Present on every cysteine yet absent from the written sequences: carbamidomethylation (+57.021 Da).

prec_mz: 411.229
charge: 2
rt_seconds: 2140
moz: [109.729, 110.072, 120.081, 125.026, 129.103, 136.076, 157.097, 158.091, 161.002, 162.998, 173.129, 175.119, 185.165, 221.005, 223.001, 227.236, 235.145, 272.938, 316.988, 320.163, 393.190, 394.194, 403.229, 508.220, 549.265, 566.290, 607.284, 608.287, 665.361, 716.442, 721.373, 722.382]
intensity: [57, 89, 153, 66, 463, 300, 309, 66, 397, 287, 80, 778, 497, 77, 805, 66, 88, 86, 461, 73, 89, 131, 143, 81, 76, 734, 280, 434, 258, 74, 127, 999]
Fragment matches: y1 (175.119) | y3 (403.229) | y4 (566.290) | y5 (665.361) | y6 (722.382) | b2 (157.097) | y1-NH3 (158.091) | y4-NH3 (549.265) | a2 (129.103) | internal GVY (320.163) | imm(Y) (136.076)
Sequence: VGVYLDR - very high
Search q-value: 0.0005; From protein: E3 ubiquitin-protein ligase TRIM4 (TRIM4, Q9C037); Location: 446-452; Protein's organism: Homo sapiens; Observed mass: 820.443 Da; Stretches of unproven order: L5-D6

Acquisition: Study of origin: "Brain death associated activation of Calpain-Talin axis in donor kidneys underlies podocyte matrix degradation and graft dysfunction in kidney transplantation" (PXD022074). The sample under study is from Homo sapiens. Sample conditions: run type: fraction series; material: kidney cortex biopsy, pooled; fraction: gel slice 13. The proteins underwent trypsin digestion. Instrument: Q Exactive HF.